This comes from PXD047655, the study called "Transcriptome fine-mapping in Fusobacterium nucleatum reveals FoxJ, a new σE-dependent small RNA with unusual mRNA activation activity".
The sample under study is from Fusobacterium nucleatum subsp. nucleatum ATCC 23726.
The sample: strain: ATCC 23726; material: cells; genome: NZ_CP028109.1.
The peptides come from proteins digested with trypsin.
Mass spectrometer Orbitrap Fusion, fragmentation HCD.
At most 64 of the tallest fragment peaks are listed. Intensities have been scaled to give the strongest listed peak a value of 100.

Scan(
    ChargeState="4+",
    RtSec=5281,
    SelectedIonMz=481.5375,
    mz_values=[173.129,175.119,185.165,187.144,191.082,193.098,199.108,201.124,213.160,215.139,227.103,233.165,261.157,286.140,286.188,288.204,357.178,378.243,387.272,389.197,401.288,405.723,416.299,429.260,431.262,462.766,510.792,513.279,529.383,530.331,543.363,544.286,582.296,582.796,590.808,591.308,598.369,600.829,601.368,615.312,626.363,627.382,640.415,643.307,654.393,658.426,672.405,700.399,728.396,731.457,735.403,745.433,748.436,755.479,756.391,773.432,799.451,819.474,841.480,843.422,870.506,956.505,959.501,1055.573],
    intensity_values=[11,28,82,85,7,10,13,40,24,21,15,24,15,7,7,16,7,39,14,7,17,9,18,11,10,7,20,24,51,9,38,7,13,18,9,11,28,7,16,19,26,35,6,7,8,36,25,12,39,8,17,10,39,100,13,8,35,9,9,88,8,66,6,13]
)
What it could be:
1. IVISLREEIDPELIRK (confidence 90%)
Modified residues: none
Precursor mass error: +0.4 ppm
Share of listed intensity explained: 28%
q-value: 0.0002
Source protein: ATP--cob(I)alamin adenosyltransferase (HMPREF0397_1337, D5RDQ2)
Position in protein: 864-879
Species: Fusobacterium nucleatum
Residues the ladder does not order: I1-V2, S4-I9, I14-K16
Interpreted peaks: 185.165 (a2); 213.160 (b2); 286.188 (y2-NH3); 378.243 (y6²⁺); 416.299 (y3); 529.383 (y4); 640.415 (y5-H2O); 658.426 (y5); 755.479 (y6); 799.451 (y13²⁺); 870.506 (y7)